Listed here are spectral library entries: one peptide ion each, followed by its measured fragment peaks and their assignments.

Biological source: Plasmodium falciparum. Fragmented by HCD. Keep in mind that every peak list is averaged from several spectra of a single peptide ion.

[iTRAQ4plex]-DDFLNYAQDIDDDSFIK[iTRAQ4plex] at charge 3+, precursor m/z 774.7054
[
110.072|76
127.087|62
129.103|62
136.076|721 = Imm-Y
145.109|110 = whole tag
157.097|57
175.119|60
183.113|32
185.056|30 = int DS-H2O
200.104|67 = int AQ
201.124|158 = int DI-CO
203.067|41 = int DS
207.113|59 = int YA-CO
216.098|31 = int QD-CO
226.083|58
226.119|35
227.067|71
228.135|47 = int LN
228.182|50
229.119|77 = int DI
231.062|58 = int DD
235.108|50 = int YA
244.093|150 = int QD
246.193|42
250.119|40 = int NY-CO
259.152|58
260.137|57 = b1
278.114|33 = int NY
291.216|999 = y1
298.104|55
300.083|29
301.200|30
312.156|32
315.131|97 = int AQD
318.162|36
344.145|39 = int DID
346.089|41 = int DDD
372.237|29
375.164|342 = b2
388.269|180
404.300|459 = y2
415.111|53
433.121|47 = int DDDS
456.716|38
487.265|57
494.238|93 = a3
522.233|545 = b3
551.369|153 = y3
607.323|86 = a4
635.318|371 = b4
638.401|268 = y4
704.339|62
721.366|71 = a5
748.360|34
749.361|870 = b5
753.429|118 = y5
868.457|117 = y6
884.430|81 = a6
912.425|266 = b6
965.471|35
983.478|293
1096.567|51 = y8
1211.596|51 = y9
1226.546|56 = b9
]
Match confidence: near certain

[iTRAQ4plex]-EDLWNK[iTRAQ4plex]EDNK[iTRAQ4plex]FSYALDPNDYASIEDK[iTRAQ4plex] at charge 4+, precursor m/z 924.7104
[
110.071|44
129.102|41
136.075|340 = Imm-Y
145.107|168 = whole tag
157.097|50
167.081|37
173.128|100 = int SI-CO
184.108|31 = int PN-CO
185.092|32
201.123|39 = int SI
207.112|31 = int FS-CO
212.102|152 = int PN
228.181|93
235.107|31 = int FS
246.156|39 = a1
251.102|58 = int SY
274.151|53 = b1
291.214|999 = y1
310.102|54
327.129|395 = int DPN
389.178|216 = b2
402.246|34 = int K[iTRAQ4plex]E
406.241|298 = y2
420.256|95
442.156|70 = int DPND
445.170|62
462.197|45
474.268|30 = a3
490.192|33 = int PNDY
502.262|121 = b3
517.273|146 = y3-H2O
535.283|375 = y3
640.999|31
647.002|65 = b12 3+
648.368|153 = y4
659.828|79 = b8 2+
688.341|30 = b4
692.024|102
695.352|38
701.356|78 = b13 3+
725.035|130 = b14 3+
735.400|339 = y5
795.400|33
800.738|34
801.072|215 = b16 3+
802.388|41 = b5
806.437|223 = y6
834.468|61
838.949|36
852.948|67 = b10 2+
912.486|40
926.482|52 = b11 2+
960.993|58 = b12-H2O 2+
969.500|84 = y7
1037.532|60
1042.524|47 = b13-H2O 2+
1051.528|71 = b13 2+
1083.556|44
1084.534|52 = y8
1087.047|100 = b14 2+
1143.593|33 = b15 2+
1201.103|152 = b16 2+
1295.624|30 = y10
1318.648|50 = b8
]
Match confidence: near certain

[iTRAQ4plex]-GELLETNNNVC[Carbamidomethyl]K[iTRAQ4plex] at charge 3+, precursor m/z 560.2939
[
102.055|117 = Imm-E
104.053|33
110.072|317
129.103|105
130.087|51
133.044|40 = Imm-C(cam)
133.061|45
136.076|230
145.109|191 = whole tag
147.114|72
167.083|31
175.120|43
184.073|81
185.057|47
185.093|33
186.125|61
195.041|33
195.078|30
200.141|37
201.124|30
202.083|43
212.068|111
213.088|42
216.099|55 = int TN
228.136|38
228.183|104
229.094|114 = int NN
230.079|100
259.154|48
291.216|741 = y1
301.201|57
303.181|41 = a2
309.085|38
313.116|35
326.112|31
327.096|36
331.176|290 = b2
372.240|39
378.249|31
388.234|63
402.249|49
404.301|73
405.260|190
410.134|32
416.265|123 = a3
433.238|53 = y2-H2O
434.220|77 = y2-NH3
444.260|771 = b3
449.244|38
451.248|999 = y2
453.246|47
501.284|32
518.345|86
519.303|67
529.351|112 = a4
550.318|220 = y3
557.345|468 = b4
647.336|46 = y4-NH3
658.395|34 = a5
664.362|109 = y4
686.389|350 = b5
769.427|78 = b6-H2O
778.404|43 = y5
787.438|64 = b6
]
Match confidence: near certain

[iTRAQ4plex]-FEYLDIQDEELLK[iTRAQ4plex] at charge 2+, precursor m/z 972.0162
[
101.071|112 = Imm-Q
102.055|92 = Imm-E
110.072|195
129.103|159
130.087|72
133.044|71
136.076|396 = Imm-Y
145.109|286 = whole tag
147.113|127
156.077|74
170.045|109
175.120|99
183.113|65
187.072|67
199.181|68 = int LL-CO
200.140|77
201.124|68 = int LD-CO
212.103|66
217.083|96 = int DE-CO
227.176|65 = int LL
228.135|109
228.182|94
229.119|86 = int LD
230.114|100
233.059|64
241.083|91
243.135|89 = int EL
244.094|100 = int QD
245.077|89 = int DE
248.161|125
261.055|407
263.140|70
275.140|83
291.135|151
291.216|999 = y1
292.179|151 = b1
298.104|176
343.162|203
388.223|77
389.114|245
389.178|69
390.204|115
393.226|66 = a2
404.300|345 = y2
406.243|75
421.222|259 = b2
473.283|74
488.182|107
508.314|167
517.385|184 = y3
556.290|164 = a3
584.286|417 = b3
586.374|84
603.208|92
697.369|144 = b4
764.409|464
775.471|145 = y5
812.398|535 = b5
890.500|128 = y6
1001.538|76 = y7-NH3
1018.558|125 = y7
1131.649|119 = y8
1246.670|134 = y9
1359.747|65 = y10
]
Match confidence: near certain

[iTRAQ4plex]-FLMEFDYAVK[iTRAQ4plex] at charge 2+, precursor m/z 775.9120
[
110.071|85
129.102|68
133.043|26
136.076|207 = Imm-Y
143.118|27 = int AV-CO
145.108|461 = whole tag
147.113|38
157.097|51
159.092|73
169.133|33
171.113|29 = int AV
175.119|67
183.149|46
199.108|29
199.181|33
201.124|30
211.144|30
212.103|28
215.139|26
217.136|27
226.119|50
227.103|48
228.183|64
231.113|36
235.107|35 = int YA
246.194|54
251.103|39 = int DY-CO
261.090|53 = int ME
261.160|29
263.104|41 = int FD
264.183|96 = a1
274.188|37 = y1-NH3
279.098|36 = int DY
291.215|999 = y1
292.178|278 = b1
301.199|37
350.135|30 = int DYA
362.252|55
374.135|27 = int EFD-H2O
377.267|40 = a2
388.271|42
390.284|496 = y2
392.146|26 = int EFD
404.301|37
405.262|283 = b2
426.167|39 = int FDY
461.321|306 = y3
500.322|141
508.309|81 = a3
523.187|27 = int MEFD
536.303|167 = b3
624.385|488 = y4
637.352|41 = a4
665.346|266 = b4
739.412|114 = y5
812.415|37 = b5
886.481|133 = y6
891.483|27
927.441|188 = b6
1015.523|82 = y7
1090.504|31 = b7
1146.562|57 = y8
1259.647|38 = y9
1406.714|45
]
Match confidence: near certain